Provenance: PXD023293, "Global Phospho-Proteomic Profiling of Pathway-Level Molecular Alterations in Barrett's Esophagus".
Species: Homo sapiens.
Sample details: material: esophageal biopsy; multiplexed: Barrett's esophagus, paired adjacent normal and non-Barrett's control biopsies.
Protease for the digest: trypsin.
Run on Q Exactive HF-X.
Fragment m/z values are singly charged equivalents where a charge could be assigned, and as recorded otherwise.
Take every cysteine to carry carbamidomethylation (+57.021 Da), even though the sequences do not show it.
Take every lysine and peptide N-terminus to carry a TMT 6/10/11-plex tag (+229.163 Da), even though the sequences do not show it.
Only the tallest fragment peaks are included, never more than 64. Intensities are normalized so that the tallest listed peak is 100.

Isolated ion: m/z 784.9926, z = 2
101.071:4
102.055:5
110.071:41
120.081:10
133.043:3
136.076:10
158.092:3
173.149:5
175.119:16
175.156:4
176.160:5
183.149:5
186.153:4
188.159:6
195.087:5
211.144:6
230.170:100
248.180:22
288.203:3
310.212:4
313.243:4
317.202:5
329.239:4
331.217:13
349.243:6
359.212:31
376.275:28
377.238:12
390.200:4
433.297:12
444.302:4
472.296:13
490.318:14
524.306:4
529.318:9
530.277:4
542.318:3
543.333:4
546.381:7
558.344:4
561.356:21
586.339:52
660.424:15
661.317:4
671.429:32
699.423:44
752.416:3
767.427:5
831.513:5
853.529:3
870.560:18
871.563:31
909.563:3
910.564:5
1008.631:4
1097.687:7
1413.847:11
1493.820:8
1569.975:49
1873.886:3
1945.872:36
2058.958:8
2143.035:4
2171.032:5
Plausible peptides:
#1 ELGGIPIVANK (99%)
Chemical formula: C66[13C]8H127N15[15N]2O19 | Backbone bonds with an ion: 9 of 10 | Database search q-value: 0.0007 | Protein match: Armadillo repeat-containing protein 10 (ARMC10, Q8N2F6) | Location: 136-146 | Neutral mass: 1567.971 Da
Marked peaks: 230.17 -> cleaved tag, 586.34 -> b4, 699.42 -> b5, 671.43 -> a5, 359.21 -> b1, 376.28 -> y1, 561.36 -> y3, 870.56 -> y6, 660.42 -> y4, 490.32 -> y2, 472.30 -> b2, 331.22 -> a1, 529.32 -> b3, 1097.69 -> y9, 102.06 -> immonium E, 310.21 -> int. PIV, 444.30 -> a2, 558.34 -> a4, 1008.63 -> b8, 909.56 -> b7, 853.53 -> y6-NH3